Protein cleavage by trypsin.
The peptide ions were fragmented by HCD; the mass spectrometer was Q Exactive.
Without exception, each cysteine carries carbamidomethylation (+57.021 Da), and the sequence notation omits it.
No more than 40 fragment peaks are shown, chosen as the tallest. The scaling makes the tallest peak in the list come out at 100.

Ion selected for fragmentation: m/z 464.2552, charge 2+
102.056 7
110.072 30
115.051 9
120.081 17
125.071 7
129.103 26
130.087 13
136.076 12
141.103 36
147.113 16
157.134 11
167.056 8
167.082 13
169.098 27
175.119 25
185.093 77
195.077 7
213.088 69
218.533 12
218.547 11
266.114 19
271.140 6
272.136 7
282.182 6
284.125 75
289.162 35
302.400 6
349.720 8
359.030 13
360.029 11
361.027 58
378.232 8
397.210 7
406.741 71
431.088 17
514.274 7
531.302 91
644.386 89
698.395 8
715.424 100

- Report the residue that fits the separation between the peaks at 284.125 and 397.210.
  Between the peaks lies a gap of 113.085, matching leucine or isoleucine (L/I), for which the residue mass is 113.084.

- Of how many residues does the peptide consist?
  Length: 7 residues.

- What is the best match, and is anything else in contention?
  DPALK[GG]NR, 99%

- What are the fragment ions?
  m/z 175.119: y1+
m/z 289.162: y2+
m/z 531.302: y3+
m/z 644.386: y4+
m/z 715.424: y5+
m/z 406.741: y6++
m/z 213.088: b2+
m/z 284.125: b3+
m/z 397.210: b4+
m/z 272.136: y2-NH3+
m/z 514.274: y3-NH3+
m/z 698.395: y5-NH3+
m/z 195.077: b2-H2O+
m/z 266.114: b3-H2O+
m/z 185.093: a2+
m/z 141.103: internal PA-CO
m/z 169.098: internal PA
m/z 282.182: internal PAL

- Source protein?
  Ciliary neurotrophic factor receptor subunit alpha (CNTFR, P26992), residues 157 to 163.

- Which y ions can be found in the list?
  y1, y2, y3, y4, y5 and y6.